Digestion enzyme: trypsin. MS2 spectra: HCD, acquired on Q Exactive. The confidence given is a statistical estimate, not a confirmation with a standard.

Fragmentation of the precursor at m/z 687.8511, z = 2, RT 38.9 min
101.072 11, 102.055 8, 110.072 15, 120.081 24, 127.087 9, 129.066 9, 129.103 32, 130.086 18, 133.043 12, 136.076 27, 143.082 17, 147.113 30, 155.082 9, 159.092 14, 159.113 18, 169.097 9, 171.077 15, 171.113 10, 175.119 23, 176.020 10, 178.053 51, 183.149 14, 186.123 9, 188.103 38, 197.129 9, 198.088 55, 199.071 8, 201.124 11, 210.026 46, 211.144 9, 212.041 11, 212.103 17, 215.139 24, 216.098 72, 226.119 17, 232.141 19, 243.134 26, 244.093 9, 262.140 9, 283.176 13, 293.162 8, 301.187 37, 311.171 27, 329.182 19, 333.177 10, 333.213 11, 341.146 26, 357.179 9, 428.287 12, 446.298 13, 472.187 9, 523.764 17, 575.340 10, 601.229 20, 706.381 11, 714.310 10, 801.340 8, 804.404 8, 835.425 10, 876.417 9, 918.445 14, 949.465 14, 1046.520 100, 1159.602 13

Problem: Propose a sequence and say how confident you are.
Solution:
1. NTLPNEMELSVK [0.99]

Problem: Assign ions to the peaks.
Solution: y1 at 147.113, y3 at 333.213, y4 at 446.298, y5 at 575.340, y6 at 706.381, y7 at 835.425, y8 at 949.465, y9 at 1046.520, y9^2+ at 523.764, y10 at 1159.602, b2 at 216.098, b3 at 329.182, y1-18 at 129.103, y1-17 at 130.086, y4-18 at 428.287, b2-18 at 198.088, b2-17 at 199.071, b3-18 at 311.171, a2 at 188.103, a3 at 301.187, int. LP-28 at 183.149, int. TL-18 at 197.129, int. LS at 201.124, int. LP at 211.144, int. PN at 212.103, int. TL at 215.139, int. EL at 243.134, int. NE at 244.093, int. PNE at 341.146, int. PNEM at 472.187, int. PNEME at 601.229, int. PNEMEL at 714.310, Imm-E at 102.055

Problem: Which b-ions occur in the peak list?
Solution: b2 and b3.

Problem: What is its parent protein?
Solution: Proteasome subunit alpha type-1 (BOX15_Mlig001384g1, A0A267FV37), residues 199 to 210; it is shared, with other genes numbering 2.